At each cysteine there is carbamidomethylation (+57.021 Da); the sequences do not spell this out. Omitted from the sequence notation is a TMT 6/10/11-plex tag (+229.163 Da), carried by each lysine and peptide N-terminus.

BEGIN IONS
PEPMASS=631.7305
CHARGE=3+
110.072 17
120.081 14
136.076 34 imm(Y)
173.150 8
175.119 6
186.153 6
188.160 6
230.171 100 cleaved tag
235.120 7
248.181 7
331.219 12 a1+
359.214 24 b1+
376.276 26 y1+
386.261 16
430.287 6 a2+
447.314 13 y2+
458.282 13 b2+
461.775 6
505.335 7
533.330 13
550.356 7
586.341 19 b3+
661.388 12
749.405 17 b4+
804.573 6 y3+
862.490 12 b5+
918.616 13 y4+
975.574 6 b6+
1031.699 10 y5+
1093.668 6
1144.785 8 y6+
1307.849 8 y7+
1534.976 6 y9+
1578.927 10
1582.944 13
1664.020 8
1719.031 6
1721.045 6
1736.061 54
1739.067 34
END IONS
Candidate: EVQYLLNKAK - 0.99
Mass error: -0.4 ppm
Intensity explained: 55%
Bonds covered: 9 of 9
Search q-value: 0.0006
Protein's organism: Homo sapiens
Measured neutral mass: 1892.170 Da
Residues the ladder does not order: none

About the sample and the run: The analysed material came from Homo sapiens. The sample: strain: iPSC line with NKX2-1 GFP and SFTPC tdTomato reporters; material: iPSC-derived alveolar epithelial type 2 cells; genotype: doxycycline-inducible KRAS G12D in AAVS1; extract: whole proteome; tmt mix: doxycycline vs vehicle. The peptides result from digestion with trypsin. Source instrument: Q Exactive HF-X. Multiply charged fragments may be listed at their singly charged m/z, since the data were charge-deconvoluted.